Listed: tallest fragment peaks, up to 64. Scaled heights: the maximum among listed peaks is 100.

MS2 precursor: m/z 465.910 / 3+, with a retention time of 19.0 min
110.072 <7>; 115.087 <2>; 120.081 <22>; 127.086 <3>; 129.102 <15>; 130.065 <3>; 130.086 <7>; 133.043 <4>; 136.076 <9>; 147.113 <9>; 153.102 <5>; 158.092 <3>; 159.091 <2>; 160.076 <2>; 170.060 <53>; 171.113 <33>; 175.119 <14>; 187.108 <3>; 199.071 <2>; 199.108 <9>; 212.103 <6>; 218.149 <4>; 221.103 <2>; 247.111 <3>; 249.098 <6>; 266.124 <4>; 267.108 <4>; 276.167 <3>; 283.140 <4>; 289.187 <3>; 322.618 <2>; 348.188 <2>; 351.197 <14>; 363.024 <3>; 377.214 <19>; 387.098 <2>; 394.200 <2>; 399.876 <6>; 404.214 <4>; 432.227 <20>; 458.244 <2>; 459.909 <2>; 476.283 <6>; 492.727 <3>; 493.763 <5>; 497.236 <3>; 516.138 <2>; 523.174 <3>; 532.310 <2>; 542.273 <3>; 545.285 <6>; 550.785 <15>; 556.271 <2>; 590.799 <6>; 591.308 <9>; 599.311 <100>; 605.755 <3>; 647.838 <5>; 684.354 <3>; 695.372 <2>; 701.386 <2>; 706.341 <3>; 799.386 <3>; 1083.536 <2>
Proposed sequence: TPPNAVDRPC[Carbamidomethyl]LR
Match confidence: confident
Other possibilities: none
Modified residues: carbamidomethylation on C10; Calculated monoisotopic mass: 1394.7089 Da; Share of listed intensity explained: 53%; Taxon: Homo sapiens; Measured neutral mass: 1394.708 Da
Annotated peaks:
* 599.311 = y10²⁺
* 171.113 = a2
* 432.227 = y11³⁺
* 550.785 = y9²⁺
* 351.197 = y5²⁺
* 175.119 = y1
* 199.108 = b2
* 399.876 = y10³⁺
* 545.285 = y4
* 212.103 = internal PN
* 590.799 = y10-NH3²⁺
* 493.763 = y8²⁺
* 647.838 = y11²⁺
* 133.043 = imm(C(cam))
* 283.140 = internal PNA
* 158.092 = y1-NH3
* 799.386 = y6-NH3
* 542.273 = y9-NH3²⁺
* 497.236 = internal PNAVD
* 684.354 = y5-NH3
* 1083.536 = y9-NH3
* 701.386 = y5
* 458.244 = y7²⁺
* 459.909 = precursor-H2O³⁺

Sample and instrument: Taxon: Homo sapiens. Ions fragmented via HCD.